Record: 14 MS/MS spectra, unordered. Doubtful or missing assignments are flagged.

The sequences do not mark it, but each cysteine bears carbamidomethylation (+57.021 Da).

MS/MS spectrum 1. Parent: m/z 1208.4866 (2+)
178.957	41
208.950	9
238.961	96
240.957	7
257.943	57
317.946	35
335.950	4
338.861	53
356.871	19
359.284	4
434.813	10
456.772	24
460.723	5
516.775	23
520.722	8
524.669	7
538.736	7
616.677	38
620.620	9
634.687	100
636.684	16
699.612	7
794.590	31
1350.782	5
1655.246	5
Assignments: nothing assigned
Ranking: none found
Precursor neutral mass: 2414.959 Da

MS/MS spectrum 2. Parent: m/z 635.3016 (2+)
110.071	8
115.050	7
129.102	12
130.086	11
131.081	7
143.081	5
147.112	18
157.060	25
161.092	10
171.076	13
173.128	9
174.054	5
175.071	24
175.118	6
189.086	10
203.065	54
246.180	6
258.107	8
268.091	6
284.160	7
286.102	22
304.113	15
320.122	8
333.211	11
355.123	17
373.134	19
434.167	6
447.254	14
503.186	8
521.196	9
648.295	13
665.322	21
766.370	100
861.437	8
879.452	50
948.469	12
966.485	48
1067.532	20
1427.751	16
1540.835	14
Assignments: nothing assigned
Ranking: no peptide assigned
Precursor neutral mass: 1268.589 Da

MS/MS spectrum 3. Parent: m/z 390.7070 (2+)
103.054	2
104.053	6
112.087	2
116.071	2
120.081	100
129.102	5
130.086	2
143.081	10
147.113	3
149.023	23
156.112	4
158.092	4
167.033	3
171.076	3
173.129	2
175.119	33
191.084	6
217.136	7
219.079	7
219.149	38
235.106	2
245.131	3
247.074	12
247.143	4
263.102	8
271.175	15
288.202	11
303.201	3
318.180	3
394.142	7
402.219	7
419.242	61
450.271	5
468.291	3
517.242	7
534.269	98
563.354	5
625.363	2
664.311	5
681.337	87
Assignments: nothing assigned
Ranking: unidentified
Precursor neutral mass: 779.399 Da

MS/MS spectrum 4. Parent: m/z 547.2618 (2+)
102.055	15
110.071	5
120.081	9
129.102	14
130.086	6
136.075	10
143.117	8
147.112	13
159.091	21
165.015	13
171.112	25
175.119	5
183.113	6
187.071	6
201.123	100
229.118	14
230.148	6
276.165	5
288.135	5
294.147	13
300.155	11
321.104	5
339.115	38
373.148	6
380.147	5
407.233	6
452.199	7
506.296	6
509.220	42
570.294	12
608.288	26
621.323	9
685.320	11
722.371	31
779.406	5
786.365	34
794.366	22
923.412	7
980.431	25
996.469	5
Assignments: nothing assigned
Ranking: unidentified
Precursor neutral mass: 1092.509 Da

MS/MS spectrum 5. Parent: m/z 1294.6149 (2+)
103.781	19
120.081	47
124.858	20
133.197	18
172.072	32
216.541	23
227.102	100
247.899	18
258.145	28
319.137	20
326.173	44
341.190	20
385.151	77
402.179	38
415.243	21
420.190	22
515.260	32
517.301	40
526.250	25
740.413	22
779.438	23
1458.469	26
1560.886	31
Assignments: nothing assigned
Ranking: unknown
Precursor neutral mass: 2587.215 Da

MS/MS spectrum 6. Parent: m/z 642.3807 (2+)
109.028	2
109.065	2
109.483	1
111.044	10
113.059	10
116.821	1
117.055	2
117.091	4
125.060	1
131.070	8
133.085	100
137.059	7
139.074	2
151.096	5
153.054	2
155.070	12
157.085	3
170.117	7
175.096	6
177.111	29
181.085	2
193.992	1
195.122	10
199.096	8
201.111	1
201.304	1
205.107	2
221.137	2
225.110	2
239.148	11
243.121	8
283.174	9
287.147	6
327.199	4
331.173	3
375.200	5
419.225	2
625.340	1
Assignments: nothing assigned
Ranking: unknown
Precursor neutral mass: 1282.747 Da

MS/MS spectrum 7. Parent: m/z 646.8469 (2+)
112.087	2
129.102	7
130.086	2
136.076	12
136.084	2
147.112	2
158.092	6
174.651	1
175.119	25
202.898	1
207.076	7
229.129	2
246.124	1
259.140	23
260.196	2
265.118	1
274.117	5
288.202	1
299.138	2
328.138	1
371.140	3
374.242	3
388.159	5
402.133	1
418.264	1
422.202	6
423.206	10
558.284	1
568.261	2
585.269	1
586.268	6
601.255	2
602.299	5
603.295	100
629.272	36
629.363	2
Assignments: nothing assigned
Ranking: not identified
Precursor neutral mass: 1291.679 Da

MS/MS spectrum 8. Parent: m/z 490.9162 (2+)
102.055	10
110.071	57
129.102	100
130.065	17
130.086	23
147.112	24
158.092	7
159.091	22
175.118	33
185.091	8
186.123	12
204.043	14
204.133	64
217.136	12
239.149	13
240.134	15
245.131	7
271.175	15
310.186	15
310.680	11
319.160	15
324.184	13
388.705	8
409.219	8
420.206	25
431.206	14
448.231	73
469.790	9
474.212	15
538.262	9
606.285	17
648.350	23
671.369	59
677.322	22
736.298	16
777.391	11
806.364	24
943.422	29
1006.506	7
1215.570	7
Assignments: nothing assigned
Ranking: not identified
Precursor neutral mass: 979.818 Da

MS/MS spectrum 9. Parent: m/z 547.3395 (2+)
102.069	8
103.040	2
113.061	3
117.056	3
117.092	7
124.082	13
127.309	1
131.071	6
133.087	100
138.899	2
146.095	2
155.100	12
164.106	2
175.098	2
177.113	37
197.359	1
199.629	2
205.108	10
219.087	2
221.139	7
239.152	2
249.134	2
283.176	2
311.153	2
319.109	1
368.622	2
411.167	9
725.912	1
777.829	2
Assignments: nothing assigned
Ranking: no reliable match
Precursor neutral mass: 1092.664 Da

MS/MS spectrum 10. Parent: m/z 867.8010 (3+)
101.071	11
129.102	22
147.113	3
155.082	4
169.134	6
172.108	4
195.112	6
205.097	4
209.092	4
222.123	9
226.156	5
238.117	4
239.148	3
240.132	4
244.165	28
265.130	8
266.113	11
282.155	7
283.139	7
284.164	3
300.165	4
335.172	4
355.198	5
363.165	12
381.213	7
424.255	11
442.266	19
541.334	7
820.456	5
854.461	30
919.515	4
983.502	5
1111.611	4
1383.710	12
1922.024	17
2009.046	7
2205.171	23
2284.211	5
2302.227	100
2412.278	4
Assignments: nothing assigned
Ranking: unassigned
Precursor neutral mass: 2600.381 Da

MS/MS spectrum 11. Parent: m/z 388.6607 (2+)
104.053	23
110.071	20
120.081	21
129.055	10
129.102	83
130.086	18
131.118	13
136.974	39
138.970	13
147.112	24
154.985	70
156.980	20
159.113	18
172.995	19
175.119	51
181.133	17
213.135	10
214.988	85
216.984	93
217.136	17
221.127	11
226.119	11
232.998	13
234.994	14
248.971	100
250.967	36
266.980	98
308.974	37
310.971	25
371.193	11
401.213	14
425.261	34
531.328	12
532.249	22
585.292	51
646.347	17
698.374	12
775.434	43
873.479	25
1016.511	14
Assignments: nothing assigned
Ranking: unidentified
Precursor neutral mass: 775.307 Da

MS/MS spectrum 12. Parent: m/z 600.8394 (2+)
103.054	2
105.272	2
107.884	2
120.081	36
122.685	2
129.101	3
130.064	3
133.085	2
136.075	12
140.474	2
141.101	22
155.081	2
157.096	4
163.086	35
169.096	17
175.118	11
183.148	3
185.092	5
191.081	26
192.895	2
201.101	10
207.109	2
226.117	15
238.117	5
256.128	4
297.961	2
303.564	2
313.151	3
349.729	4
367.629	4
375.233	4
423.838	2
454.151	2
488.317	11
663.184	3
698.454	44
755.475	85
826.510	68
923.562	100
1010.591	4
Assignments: nothing assigned
Ranking: not identified
Precursor neutral mass: 1199.664 Da

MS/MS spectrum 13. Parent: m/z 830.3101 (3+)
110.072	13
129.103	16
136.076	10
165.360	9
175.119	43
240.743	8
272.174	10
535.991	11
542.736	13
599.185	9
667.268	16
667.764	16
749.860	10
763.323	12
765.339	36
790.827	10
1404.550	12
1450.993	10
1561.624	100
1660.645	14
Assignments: nothing assigned
Ranking: unknown
Precursor neutral mass: 2487.908 Da

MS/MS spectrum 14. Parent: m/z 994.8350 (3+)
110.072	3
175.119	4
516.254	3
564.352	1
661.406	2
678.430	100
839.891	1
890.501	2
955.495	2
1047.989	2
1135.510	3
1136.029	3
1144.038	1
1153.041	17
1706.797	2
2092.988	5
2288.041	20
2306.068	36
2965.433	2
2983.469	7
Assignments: y1 +R at 175.12, y6 at 678.43, y8 +PD at 890.50, b5 at 516.25, b10 at 955.50, b17 at 1706.80, b21 at 2092.99, b23²⁺ +PD at 1153.04, y5-NH3 at 564.35, y6-NH3 at 661.41, b23-NH3 at 2288.04, b23-H2O²⁺ at 1144.04, H immonium at 110.07
Ranking:
1. NASSRPASAISGQNNNHSGNKPDPPPVLR - 60%
Precursor neutral mass: 2981.483 Da

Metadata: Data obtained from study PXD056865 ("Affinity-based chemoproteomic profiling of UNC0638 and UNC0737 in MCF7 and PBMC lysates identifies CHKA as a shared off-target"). Organism of origin: Homo sapiens. Affinity-based chemoproteomics was used to find protein targets of the G9a/GLP inhibitor UNC0638 and its inactive control UNC0737. A biotinylated UNC0638 analogue on streptavidin beads enriched binders from MCF7 or PBMC lysates pre-incubated with DMSO, UNC0638 or UNC0737 as competitors. The proteins underwent trypsin digestion. The instrument was Q Exactive. Note that fragments of known charge are reported as if singly charged.